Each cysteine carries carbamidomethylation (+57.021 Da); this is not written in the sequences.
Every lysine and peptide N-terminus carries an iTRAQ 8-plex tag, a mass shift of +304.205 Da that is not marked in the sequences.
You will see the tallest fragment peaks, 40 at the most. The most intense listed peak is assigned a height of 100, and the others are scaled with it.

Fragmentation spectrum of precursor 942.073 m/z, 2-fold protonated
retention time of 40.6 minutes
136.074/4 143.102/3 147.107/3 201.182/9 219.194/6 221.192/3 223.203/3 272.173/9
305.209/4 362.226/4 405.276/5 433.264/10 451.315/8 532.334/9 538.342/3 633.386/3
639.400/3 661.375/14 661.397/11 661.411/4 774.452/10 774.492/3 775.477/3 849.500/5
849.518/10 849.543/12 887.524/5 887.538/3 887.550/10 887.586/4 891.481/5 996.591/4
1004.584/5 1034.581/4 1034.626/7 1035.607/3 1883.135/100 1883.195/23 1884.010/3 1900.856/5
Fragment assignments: 451.315 is y1, 538.342 is y2, 639.400 is y3, 849.543 is y5, 996.591 is y6, 362.226 is b1, 433.264 is b2, 532.334 is b3, 661.375 is b4, 774.452 is b5, 887.550 is b6, 1034.626 is b7, 405.276 is a2, 1883.135 is prec, 305.209 is whole tag
Shortlist:
* GAVEILFPLTSK [99%]
Monoisotopic mass: 1882.1389 Da
Share of listed intensity explained: 59%
Bond coverage: 10 of 11
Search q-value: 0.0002
Measured neutral mass: 1882.131 Da
Order not shown by the fragments: P8-L9

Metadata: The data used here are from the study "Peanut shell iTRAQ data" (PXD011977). The sample was taken from Arachis hypogaea. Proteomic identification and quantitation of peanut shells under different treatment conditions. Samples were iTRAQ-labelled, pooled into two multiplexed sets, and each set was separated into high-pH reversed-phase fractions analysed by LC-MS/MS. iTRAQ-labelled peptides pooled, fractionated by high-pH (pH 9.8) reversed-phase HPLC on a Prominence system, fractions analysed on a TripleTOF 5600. Conditions of this sample: run type: fraction series; material: shell; extract: high-pH reversed-phase peptide fraction; itraq channels: mixed treatment conditions. Proteolysis was carried out with trypsin. Analysis was carried out on TripleTOF 5600.